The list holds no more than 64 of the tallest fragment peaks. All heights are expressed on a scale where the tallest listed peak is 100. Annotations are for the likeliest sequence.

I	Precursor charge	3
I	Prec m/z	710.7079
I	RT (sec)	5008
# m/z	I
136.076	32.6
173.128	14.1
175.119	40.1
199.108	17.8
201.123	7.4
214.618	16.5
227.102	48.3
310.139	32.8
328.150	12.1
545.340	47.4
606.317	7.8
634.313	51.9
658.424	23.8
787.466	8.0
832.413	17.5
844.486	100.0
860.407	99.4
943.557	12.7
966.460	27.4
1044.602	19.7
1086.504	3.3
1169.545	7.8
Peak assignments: 175.119 (y1); 545.340 (y5); 658.424 (y6); 787.466 (y7); 844.486 (y8); 943.557 (y9); 1044.602 (y10); 634.313 (b5); 860.407 (b7); 1086.504 (b9); 1169.545 (b10-H2O); 606.317 (a5); 832.413 (a7); 173.128 (int. TV-CO); 199.108 (int. PQ(+0.98)-CO); 201.123 (int. TV); 227.102 (int. PQ(+0.98)); 310.139 (int. PET-H2O); 328.150 (int. PET)
Rank 1: RFC(+57.02)GLPQ(+0.98)PETVGQ(+0.98)LGTVLR (probable, 95%)
Modified residues: carbamidomethylation on C3, deamidation on Q7 and deamidation on Q13; Formula: C93H152N26O29S; Monoisotopic mass: 2129.0939 Da; Precursor error: +3.7 ppm; Backbone bonds with an ion: 9 of 18; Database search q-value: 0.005; Protein: Myeloperoxidase (MPO, P05164); Location: 604-622; Stretches of unproven order: R1-L5, P6-Q7, P8-E9, G15-L18

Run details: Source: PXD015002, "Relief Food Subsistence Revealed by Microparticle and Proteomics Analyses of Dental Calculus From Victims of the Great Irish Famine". The material is from Homo sapiens. Recorded for this sample: material: dental calculus (archaeological). Cleaved with trypsin. Data were collected on Q Exactive.